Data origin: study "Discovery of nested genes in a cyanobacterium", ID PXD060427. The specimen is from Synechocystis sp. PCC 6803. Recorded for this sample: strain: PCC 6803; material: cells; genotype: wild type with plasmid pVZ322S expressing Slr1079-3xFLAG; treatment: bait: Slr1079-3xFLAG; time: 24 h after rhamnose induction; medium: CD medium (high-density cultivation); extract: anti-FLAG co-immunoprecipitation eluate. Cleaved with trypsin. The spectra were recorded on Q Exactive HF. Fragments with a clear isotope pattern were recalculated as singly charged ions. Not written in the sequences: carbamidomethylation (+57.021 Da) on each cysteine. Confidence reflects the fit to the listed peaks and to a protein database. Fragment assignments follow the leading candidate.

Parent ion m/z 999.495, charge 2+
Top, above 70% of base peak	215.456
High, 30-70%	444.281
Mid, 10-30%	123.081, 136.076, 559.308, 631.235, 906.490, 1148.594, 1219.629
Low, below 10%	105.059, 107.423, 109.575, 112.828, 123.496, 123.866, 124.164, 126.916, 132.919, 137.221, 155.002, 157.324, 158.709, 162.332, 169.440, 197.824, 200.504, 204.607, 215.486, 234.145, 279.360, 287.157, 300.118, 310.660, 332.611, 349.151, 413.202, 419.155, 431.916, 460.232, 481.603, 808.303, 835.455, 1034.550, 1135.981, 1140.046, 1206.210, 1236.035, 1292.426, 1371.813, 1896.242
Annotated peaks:
* 136.076 = imm. Y
* 234.145 = y2+
* 349.151 = b3+
* 413.202 = int. DPIS
* 419.155 = b4-NH3+
* 444.281 = y4+
* 559.308 = y5+
* 835.455 = y7+
* 906.490 = y8+
* 1034.550 = y9+
* 1148.594 = y10+
* 1219.629 = y11+
Peptide candidates: {"QGYSETLANQALYDPISK": 0.99}
Molecular formula: C88H136N22O31; Calculated mass: 1996.9742 Da; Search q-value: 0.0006; Species: Synechocystis sp.